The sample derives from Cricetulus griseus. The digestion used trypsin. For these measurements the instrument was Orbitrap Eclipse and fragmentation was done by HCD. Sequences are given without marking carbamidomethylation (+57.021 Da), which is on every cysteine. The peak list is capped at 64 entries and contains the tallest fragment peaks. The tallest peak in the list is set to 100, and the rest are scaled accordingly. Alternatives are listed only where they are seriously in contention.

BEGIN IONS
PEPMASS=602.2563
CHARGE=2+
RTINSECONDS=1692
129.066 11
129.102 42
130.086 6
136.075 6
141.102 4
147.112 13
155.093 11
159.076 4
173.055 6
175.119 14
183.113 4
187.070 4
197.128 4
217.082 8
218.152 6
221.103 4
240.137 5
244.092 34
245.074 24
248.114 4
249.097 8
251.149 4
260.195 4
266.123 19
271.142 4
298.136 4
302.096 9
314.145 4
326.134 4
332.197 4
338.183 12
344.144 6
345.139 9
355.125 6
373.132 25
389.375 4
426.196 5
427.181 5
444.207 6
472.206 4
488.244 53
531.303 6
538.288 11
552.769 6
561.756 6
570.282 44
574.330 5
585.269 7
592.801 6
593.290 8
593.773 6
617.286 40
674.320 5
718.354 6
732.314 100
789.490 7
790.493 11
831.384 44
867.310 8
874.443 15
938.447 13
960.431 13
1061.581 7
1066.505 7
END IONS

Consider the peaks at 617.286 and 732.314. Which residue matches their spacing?
The residue mass of aspartate (D) is 115.027, which matches the gap of 115.028.

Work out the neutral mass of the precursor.
The value is 1202.498 Da, the product of (m/z − 1.00728) and 2.

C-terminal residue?
R, that is, arginine.

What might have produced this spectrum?
AGDEVDEPSER
Reliability: firm, 99%

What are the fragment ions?
b2 = 129.07, internal GD = 173.06, y1 = 175.12, internal SE = 217.08, b3 = 244.09, internal DE = 245.07, internal GDE = 302.10, internal DEV-H2O = 326.13, internal DEV = 344.14, a4 = 345.14, b4-H2O = 355.13, b4 = 373.13, a5 = 444.21, b5 = 472.21, y4 = 488.24, y5 = 617.29, y6 = 732.31, y7 = 831.38, y8 = 960.43

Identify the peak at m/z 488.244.
Ion y4 is the peak at m/z 488.244: the last 4 residues (PSER), charge 1+.